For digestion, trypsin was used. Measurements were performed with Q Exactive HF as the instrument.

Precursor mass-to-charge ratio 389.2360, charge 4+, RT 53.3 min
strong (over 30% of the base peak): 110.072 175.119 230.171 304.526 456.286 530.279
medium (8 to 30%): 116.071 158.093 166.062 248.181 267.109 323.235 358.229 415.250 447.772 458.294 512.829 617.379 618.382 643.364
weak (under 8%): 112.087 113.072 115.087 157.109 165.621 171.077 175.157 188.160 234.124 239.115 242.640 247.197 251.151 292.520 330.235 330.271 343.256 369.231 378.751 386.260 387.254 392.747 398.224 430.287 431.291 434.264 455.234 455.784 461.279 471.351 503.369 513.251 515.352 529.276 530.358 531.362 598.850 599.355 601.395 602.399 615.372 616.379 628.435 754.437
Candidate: [+229.1629]-QGDIHELK[+229.1629]R, 99%
Formula: C62[13C]8H118N18[15N]2O19
Calculated mass: 1552.9091 Da
Precursor mass error: +3.7 ppm
Explained intensity: 77%
Stretches of unproven order: H5-E6, L7-K8
Fragment ions:
H immonium	110.07
R-NH3 immonium	112.09
y1-H2O	157.11
y1-NH3	158.09
y1	175.12
tag ion	230.17
HE-CO internal	239.12
IH internal	251.15
HE internal	267.11
y5^3	304.53
y3^2	323.24
a1	330.24
b1	358.23
y4-H2O^2	378.75
a2	387.25
b2-NH3	398.22
b2	415.25
y5-NH3^2	447.77
b6^2	455.23
y5^2	456.29
LK[+229.1629] internal	471.35
y6^2	512.83
b3-NH3	513.25
y2-NH3	515.35
b3	530.28
y8^2	598.85
y8^2 M+1	599.36
a4	615.37
y3-NH3	628.44
b4	643.36